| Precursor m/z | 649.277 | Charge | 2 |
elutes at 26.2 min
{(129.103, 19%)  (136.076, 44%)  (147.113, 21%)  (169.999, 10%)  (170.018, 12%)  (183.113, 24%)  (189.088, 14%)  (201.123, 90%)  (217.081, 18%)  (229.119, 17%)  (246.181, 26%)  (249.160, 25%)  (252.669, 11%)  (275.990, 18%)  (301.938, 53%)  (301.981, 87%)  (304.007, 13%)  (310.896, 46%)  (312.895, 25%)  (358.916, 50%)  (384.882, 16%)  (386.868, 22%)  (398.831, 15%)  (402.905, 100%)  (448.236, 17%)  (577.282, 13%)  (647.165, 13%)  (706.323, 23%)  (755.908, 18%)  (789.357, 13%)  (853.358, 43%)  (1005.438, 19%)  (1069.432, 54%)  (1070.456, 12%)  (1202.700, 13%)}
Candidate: EVSEM(+15.99)EESDVK
ID confidence: 0.99
PTMs: oxidation on M5
Share of listed intensity explained: 35%
Backbone bonds with an ion: 7 of 10
Measured neutral mass: 1296.539 Da
Residues the ladder does not order: E1-V2, S3-E4, S8-D9
Peak identities: y1-H2O = 129.103, y1 = 147.113, a2 = 201.123, b2 = 229.119, y2 = 246.181, y4 = 448.236, y5 = 577.282, y6 = 706.323, y7-CH4SO = 789.357, y7 = 853.358, y9-CH4SO = 1005.438, y9 = 1069.432

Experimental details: Derived from Arabidopsis thaliana. Digested with trypsin. Instrument used: Q Exactive HF. Fragmentation used: HCD.